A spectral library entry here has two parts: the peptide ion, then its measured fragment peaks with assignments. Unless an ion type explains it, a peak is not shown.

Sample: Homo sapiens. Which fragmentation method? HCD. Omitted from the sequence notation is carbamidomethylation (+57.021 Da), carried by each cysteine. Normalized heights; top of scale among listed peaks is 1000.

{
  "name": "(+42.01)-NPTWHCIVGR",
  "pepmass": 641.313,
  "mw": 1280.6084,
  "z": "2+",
  "data": [[110.070,57,"imm(H)"],[129.065,33,"a1"],[157.059,62,"b1"],[159.090,212,"imm(W)"],[171.113,215,"int. PT-CO"],[175.119,137,"y1"],[181.097,151,"int. PT-H2O"],[199.108,215,"int. PT"],[215.113,40,"y2-NH3"],[226.117,35,"a2"],[232.140,153,"y2"],[246.126,34,"int. CI-CO"],[254.114,97,"b2"],[274.122,48,"int. CI"],[296.149,38,"int. WH-CO"],[298.096,67,"int. HC"],[324.145,98,"int. WH"],[327.166,39,"a3"],[331.209,128,"y3"],[337.151,117,"b3-H2O"],[338.135,81,"b3-NH3"],[355.161,103,"b3"],[371.195,386,"y6^2"],[411.180,42,"int. HCI"],[444.292,162,"y4"],[455.720,157,"y7-NH3^2"],[464.234,214,"y7^2"],[484.176,59,"int. WHC"],[510.249,34,"int. HCIV"],[514.758,133,"y8^2"],[522.247,38,"int. PTWH"],[523.229,79,"b4-H2O"],[554.279,47,"y9-H2O^2"],[563.284,387,"y9^2"],[587.295,40,"y5-NH3"],[604.323,723,"y5"],[724.354,61,"y6-NH3"],[741.382,1000,"y6"],[795.356,39,"int. PTWHCI"],[927.461,558,"y7"],[1028.509,253,"y8"],[1125.563,172,"y9"]]
}
Match confidence: almost certain